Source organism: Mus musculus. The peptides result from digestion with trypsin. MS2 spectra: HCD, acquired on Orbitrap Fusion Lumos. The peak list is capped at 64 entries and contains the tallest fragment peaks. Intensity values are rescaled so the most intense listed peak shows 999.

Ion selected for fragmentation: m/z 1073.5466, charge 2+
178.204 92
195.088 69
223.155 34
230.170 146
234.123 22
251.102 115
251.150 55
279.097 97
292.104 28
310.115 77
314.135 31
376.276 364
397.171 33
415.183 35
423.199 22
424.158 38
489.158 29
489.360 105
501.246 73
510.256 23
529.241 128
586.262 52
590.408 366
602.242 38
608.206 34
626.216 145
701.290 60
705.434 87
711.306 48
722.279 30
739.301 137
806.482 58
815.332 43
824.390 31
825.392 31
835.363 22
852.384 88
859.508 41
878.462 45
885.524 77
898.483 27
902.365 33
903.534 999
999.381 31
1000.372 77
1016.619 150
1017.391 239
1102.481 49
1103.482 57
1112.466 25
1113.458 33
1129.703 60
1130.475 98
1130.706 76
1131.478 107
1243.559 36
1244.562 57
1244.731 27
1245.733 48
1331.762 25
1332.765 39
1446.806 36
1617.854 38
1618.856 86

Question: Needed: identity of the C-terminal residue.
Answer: Lysine, written K.

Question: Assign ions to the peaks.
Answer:
195.088  int. HG
223.155  int. LH-CO
230.170  cleaved tag
251.102  a2
251.150  int. LH
279.097  b2
310.115  int. HGD
314.135  int. PTD
376.276  y1
415.183  int. PTDT
423.199  int. LHGD
424.158  int. HGDN
489.360  y2
501.246  a4
529.241  b4
586.262  b5
590.408  y3
701.290  b6
705.434  y4
806.482  y5
815.332  b7
885.524  y6-H2O
902.365  b8
903.534  y6
999.381  b9-H2O
1000.372  b9-NH3
1016.619  y7
1017.391  b9
1102.481  a10
1103.482  a10 iso1
1112.466  b10-H2O
1113.458  b10-NH3
1129.703  y8
1130.475  b10
1130.706  y8 iso1
1131.478  b10 iso1
1243.559  b11
1244.731  y9
1331.762  y10
1332.765  y10 iso1
1617.854  y13

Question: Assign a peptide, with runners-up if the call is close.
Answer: DYLHGDNSDIIPTDTIK[TMT6plex] [0.99]

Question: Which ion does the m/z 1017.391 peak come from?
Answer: What appears at m/z 1017.391 is b9, namely the first 9 residues (DYLHGDNSD), charge 1+.

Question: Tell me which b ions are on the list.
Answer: b2, b4, b5, b6, b7, b8, b9, b10 and b11.